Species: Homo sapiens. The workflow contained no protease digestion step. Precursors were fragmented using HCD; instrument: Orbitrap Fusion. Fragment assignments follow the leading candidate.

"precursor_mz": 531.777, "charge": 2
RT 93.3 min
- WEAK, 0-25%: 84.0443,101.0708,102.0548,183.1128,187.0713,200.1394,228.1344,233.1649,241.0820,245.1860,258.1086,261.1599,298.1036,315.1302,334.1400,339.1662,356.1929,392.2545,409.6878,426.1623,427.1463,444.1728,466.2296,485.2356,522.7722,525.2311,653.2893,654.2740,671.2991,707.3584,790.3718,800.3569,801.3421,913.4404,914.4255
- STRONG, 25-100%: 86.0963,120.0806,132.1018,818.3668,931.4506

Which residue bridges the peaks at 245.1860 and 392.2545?
The residue matching the gap of 147.0685 is phenylalanine (F), residue mass 147.0684.

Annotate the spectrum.
| m/z | ion |
|---|---|
| 86.10 | imm L/I |
| 132.10 | y1 |
| 818.37 | b7 |
| 120.08 | imm F |
| 931.45 | b8 |
| 671.30 | b6 |
| 801.34 | b7-NH3 |
| 245.19 | y2 |
| 200.14 | a2 |
| 914.43 | b8-NH3 |
| 356.19 | b3 |
| 101.07 | imm Q |
| 187.07 | int(EG) |
| 654.27 | b6-NH3 |
| 228.13 | b2 |
| 392.25 | y3 |
| 485.24 | b4 |
| 261.16 | int(FL) |
| 258.11 | int(QE) |
| 233.16 | int(FL-CO) |
| 84.04 | imm E-H2O |
| 800.36 | b7-H2O |
| 102.05 | imm E |
| 444.17 | int(QEGE) |
| 913.44 | b8-H2O |
| 334.14 | int(GEF) |
| 525.23 | b5-NH3 |
| 790.37 | a7 |
| 707.36 | y6 |
| 315.13 | int(QEG) |
| 653.29 | b6-H2O |
| 522.77 | prec-H2O 2+ |
| 339.17 | b3-NH3 |

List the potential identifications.
- NLQEGEFLL, 0.99

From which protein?
Aryl hydrocarbon receptor (AHR, P35869), residues 111 to 119.

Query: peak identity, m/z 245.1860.
The m/z 245.1860 peak is y2, meaning the last 2 residues (LL), charge 1+.